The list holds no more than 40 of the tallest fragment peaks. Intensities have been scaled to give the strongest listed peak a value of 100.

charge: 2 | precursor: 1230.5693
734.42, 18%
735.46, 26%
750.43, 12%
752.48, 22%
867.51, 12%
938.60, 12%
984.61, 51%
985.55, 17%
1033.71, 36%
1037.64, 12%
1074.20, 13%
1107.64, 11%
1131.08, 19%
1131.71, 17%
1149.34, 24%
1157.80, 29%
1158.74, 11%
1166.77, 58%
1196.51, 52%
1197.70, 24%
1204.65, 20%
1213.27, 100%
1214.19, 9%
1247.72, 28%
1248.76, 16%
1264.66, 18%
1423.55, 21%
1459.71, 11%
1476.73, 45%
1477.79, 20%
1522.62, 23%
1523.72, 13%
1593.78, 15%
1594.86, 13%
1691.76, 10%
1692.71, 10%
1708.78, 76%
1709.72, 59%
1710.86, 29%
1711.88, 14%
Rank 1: KANFEC[Carbamidomethyl]PHPDQVVADQNDFTK (99%)
Modified residues: carbamidomethylation on C6
Elemental formula: C106H158N30O36S
Precursor mass error: +2.6 ppm
Intensity explained: 77%
Bonds covered: 11 of 20
Protein match: Nitrogenase molybdenum-iron protein beta chain (GGE66_006885, A0A7W9ZZT6)
Position in protein: 31-51
Residues whose order the peaks leave open: F4-C6, P7-H8, P9-D10, Q11-V12, Q16-D18, F19-K21
Explained peaks: 734.42 = y6-H2O | 735.46 = y6-NH3 | 750.43 = b6 | 752.48 = y6 | 867.51 = y7 | 984.61 = b8 | 985.55 = b8 13C | 1033.71 = b18²⁺ | 1037.64 = y9 | 1074.20 = y18²⁺ | 1131.08 = y19²⁺ | 1166.77 = y20²⁺ | 1196.51 = b10 | 1197.70 = b10 13C | 1247.72 = y11-NH3 | 1248.76 = y11-NH3 13C | 1264.66 = y11 | 1423.55 = b12 | 1459.71 = y13-NH3 | 1476.73 = y13 | 1477.79 = y13 13C | 1522.62 = b13 | 1523.72 = b13 13C | 1593.78 = b14 | 1594.86 = b14 13C | 1691.76 = b15-NH3 | 1692.71 = b15-NH3 13C | 1708.78 = b15 | 1709.72 = b15 13C | 1710.86 = y15 | 1711.88 = y15 13C

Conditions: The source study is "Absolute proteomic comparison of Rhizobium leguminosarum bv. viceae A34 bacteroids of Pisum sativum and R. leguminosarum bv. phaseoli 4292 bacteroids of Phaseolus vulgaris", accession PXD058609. Sample details: material: root nodule bacteroids. Enzyme used for proteolysis: trypsin. Setup: LTQ Orbitrap, CID. Low-resolution MS/MS; allow 0.5 m/z on fragment masses.